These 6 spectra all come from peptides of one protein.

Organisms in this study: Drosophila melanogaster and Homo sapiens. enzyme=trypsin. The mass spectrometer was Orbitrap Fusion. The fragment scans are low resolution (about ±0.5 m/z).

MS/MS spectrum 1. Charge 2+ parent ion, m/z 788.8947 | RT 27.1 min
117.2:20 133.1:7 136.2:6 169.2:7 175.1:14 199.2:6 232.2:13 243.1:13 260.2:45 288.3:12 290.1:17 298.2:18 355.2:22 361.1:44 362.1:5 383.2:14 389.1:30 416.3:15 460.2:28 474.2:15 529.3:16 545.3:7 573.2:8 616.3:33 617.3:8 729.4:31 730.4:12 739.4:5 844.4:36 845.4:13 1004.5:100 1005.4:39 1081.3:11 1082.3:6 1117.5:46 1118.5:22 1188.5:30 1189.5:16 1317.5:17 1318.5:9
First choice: VC(+57.02)EALC(+57.02)DLSLQIR [0.99]
Peak identities:
117.2 20 unknown
133.1 7 unknown
136.2 6 unknown
169.2 7 unknown
175.1 14 y1
199.2 6 unknown
232.2 13 a2
243.1 13 unknown
260.2 45 b2
288.3 12 y2
290.1 17 unknown
298.2 18 unknown
355.2 22 unknown
361.1 44 a3
362.1 5 unknown
383.2 14 unknown
389.1 30 b3
416.3 15 y3
460.2 28 b4
474.2 15 unknown
529.3 16 y4
545.3 7 a5
573.2 8 b5
616.3 33 y5
617.3 8 y5 isotope
729.4 31 y6
730.4 12 y6 isotope
739.4 5 y12(2+)
844.4 36 y7
845.4 13 y7 isotope
1004.5 100 y8
1005.4 39 y8 isotope
1081.3 11 unknown
1082.3 6 unknown
1117.5 46 y9
1118.5 22 y9 isotope
1188.5 30 y10
1189.5 16 y10 isotope
1317.5 17 y11
1318.5 9 y11 isotope

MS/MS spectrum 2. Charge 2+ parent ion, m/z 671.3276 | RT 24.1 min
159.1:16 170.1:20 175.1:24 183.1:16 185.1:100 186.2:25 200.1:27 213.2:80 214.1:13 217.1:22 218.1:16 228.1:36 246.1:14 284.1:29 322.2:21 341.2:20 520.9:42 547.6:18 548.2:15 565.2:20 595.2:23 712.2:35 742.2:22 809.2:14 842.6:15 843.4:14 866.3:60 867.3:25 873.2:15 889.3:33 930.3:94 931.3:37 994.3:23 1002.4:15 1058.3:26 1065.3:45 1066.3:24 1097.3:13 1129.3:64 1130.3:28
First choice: VLAQGMM(+15.99)C(+57.02)LFR [0.90]; or VLAQGM(+15.99)MC(+57.02)LFR [0.05]
Peak identities (best match):
159.1 16 unknown
170.1 20 unknown
175.1 24 y1
183.1 16 unknown
185.1 100 a2
186.2 25 unknown
200.1 27 unknown
213.2 80 b2
214.1 13 unknown
217.1 22 unknown
218.1 16 unknown
228.1 36 unknown
246.1 14 unknown
284.1 29 b3
322.2 21 y2
341.2 20 unknown
520.9 42 unknown
547.6 18 unknown
548.2 15 unknown
565.2 20 y9(2+)
595.2 23 y4
712.2 35 unknown
742.2 22 y5
809.2 14 unknown
842.6 15 unknown
843.4 14 unknown
866.3 60 unknown
867.3 25 unknown
873.2 15 y6
889.3 33 b8-H2O
930.3 94 y7
931.3 37 y7 isotope
994.3 23 unknown
1002.4 15 b9-H2O
1058.3 26 y8
1065.3 45 unknown
1066.3 24 unknown
1097.3 13 unknown
1129.3 64 y9
1130.3 28 y9 isotope

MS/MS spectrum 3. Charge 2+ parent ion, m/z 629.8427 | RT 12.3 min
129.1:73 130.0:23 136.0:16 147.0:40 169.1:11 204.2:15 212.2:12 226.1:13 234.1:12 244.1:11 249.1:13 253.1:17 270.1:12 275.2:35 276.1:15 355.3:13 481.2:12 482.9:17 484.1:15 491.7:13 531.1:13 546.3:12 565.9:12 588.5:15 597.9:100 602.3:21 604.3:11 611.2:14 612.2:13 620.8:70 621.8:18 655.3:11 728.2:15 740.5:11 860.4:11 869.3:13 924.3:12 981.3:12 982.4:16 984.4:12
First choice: EFLHQTLDKK [0.99]
Peak identities:
129.1 73 y1-H2O
130.0 23 unknown
136.0 16 unknown
147.0 40 y1
169.1 11 unknown
204.2 15 unknown
212.2 12 unknown
226.1 13 unknown
234.1 12 unknown
244.1 11 unknown
249.1 13 a2
253.1 17 unknown
270.1 12 unknown
275.2 35 y2
276.1 15 unknown
355.3 13 unknown
481.2 12 unknown
482.9 17 unknown
484.1 15 unknown
491.7 13 y8(2+)
531.1 13 unknown
546.3 12 unknown
565.9 12 unknown
588.5 15 unknown
597.9 100 unknown
602.3 21 unknown
604.3 11 y5
611.2 14 unknown
612.2 13 unknown
620.8 70 prec-H2O(2+)
621.8 18 unknown
655.3 11 b5
728.2 15 unknown
740.5 11 unknown
860.4 11 unknown
869.3 13 y7 or b7
924.3 12 unknown
981.3 12 unknown
982.4 16 y8
984.4 12 b8

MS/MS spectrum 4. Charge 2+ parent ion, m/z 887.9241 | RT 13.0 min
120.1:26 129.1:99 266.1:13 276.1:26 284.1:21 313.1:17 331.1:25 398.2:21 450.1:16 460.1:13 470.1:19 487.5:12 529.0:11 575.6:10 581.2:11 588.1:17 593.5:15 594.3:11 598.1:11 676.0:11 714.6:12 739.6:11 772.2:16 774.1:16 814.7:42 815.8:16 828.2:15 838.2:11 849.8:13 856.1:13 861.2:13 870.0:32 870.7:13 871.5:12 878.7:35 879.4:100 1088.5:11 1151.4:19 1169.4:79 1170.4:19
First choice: QSDFKPIMTEQGEHK [0.99]
Peak identities:
120.1 26 imm F
129.1 99 y1-H2O
266.1 13 y2-H2O
276.1 26 unknown
284.1 21 y2
313.1 17 b3-H2O
331.1 25 b3
398.2 21 unknown
450.1 16 a4
460.1 13 b4-H2O
470.1 19 y4
487.5 12 unknown
529.0 11 unknown
575.6 10 unknown
581.2 11 y5-NH3
588.1 17 b5-H2O
593.5 15 unknown
594.3 11 unknown
598.1 11 y5
676.0 11 unknown
714.6 12 unknown
739.6 11 unknown
772.2 16 unknown
774.1 16 unknown
814.7 42 unknown
815.8 16 unknown
828.2 15 y7
838.2 11 unknown
849.8 13 unknown
856.1 13 unknown
861.2 13 unknown
870.0 32 unknown
870.7 13 unknown
871.5 12 unknown
878.7 35 prec-H2O(2+)
879.4 100 unknown
1088.5 11 unknown
1151.4 19 y10-H2O
1169.4 79 y10
1170.4 19 y10 isotope

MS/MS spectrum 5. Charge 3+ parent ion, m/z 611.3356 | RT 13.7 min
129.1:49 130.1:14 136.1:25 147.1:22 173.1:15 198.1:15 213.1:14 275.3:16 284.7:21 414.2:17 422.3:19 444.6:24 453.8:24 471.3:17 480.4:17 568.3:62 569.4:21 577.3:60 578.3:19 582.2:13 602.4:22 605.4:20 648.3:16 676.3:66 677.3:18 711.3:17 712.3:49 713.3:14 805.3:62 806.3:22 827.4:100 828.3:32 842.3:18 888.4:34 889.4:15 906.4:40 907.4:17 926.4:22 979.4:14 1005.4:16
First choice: RVGTYVETVDGSPPVKK [0.99]
Peak identities:
129.1 49 unknown
130.1 14 unknown
136.1 25 imm Y
147.1 22 y1
173.1 15 unknown
198.1 15 unknown
213.1 14 unknown
275.3 16 unknown
284.7 21 y5(2+)
414.2 17 b4 or y8(2+)
422.3 19 unknown
444.6 24 b8-H2O(2+)
453.8 24 b8(2+)
471.3 17 y4
480.4 17 unknown
568.3 62 y5
569.4 21 y5 isotope
577.3 60 b5
578.3 19 b5 isotope
582.2 13 unknown
602.4 22 unknown
605.4 20 prec-H2O(3+)
648.3 16 a6
676.3 66 b6
677.3 18 b6 isotope
711.3 17 unknown
712.3 49 y7
713.3 14 y7 isotope
805.3 62 b7
806.3 22 b7 isotope
827.4 100 y8
828.3 32 y8 isotope
842.3 18 unknown
888.4 34 b8-H2O
889.4 15 b8-H2O isotope
906.4 40 b8
907.4 17 b8 isotope
926.4 22 y9
979.4 14 unknown
1005.4 16 b9

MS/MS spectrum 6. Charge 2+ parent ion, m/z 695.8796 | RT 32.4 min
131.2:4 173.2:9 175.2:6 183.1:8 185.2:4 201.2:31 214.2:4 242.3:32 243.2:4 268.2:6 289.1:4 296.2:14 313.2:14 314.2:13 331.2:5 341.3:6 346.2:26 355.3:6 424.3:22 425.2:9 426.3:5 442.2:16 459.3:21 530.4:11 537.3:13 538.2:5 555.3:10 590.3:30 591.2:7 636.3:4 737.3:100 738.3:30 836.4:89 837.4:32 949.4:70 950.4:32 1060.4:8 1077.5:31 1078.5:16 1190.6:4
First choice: EALQLVFMLGNR [0.99]
Peak identities:
131.2 4 unknown
173.2 9 a2
175.2 6 y1
183.1 8 b2-H2O
185.2 4 unknown
201.2 31 b2
214.2 4 unknown
242.3 32 unknown
243.2 4 unknown
268.2 6 unknown
289.1 4 y2
296.2 14 b3-H2O
313.2 14 unknown
314.2 13 unknown
331.2 5 unknown
341.3 6 unknown
346.2 26 y3
355.3 6 unknown
424.3 22 b4-H2O
425.2 9 unknown
426.3 5 unknown
442.2 16 b4
459.3 21 y4
530.4 11 unknown
537.3 13 b5-H2O
538.2 5 unknown
555.3 10 b5
590.3 30 y5
591.2 7 y5 isotope
636.3 4 b6-H2O
737.3 100 y6
738.3 30 y6 isotope
836.4 89 y7
837.4 32 y7 isotope
949.4 70 y8
950.4 32 y8 isotope
1060.4 8 y9-NH3
1077.5 31 y9
1078.5 16 y9 isotope
1190.6 4 y10

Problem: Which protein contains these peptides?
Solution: Integrator complex subunit 4 (IntS4, Q9W3E1, Drosophila melanogaster).

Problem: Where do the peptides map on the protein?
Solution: RVGTYVETVDGSPPVKK (8-24), VLAQGMMCLFR (190-200), EALQLVFMLGNR (308-319), VCEALCDLSLQIR (344-356), EFLHQTLDKK (372-381), QSDFKPIMTEQGEHK (953-967).

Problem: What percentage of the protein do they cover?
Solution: They account for 78 of the protein's 1022 residues (8%).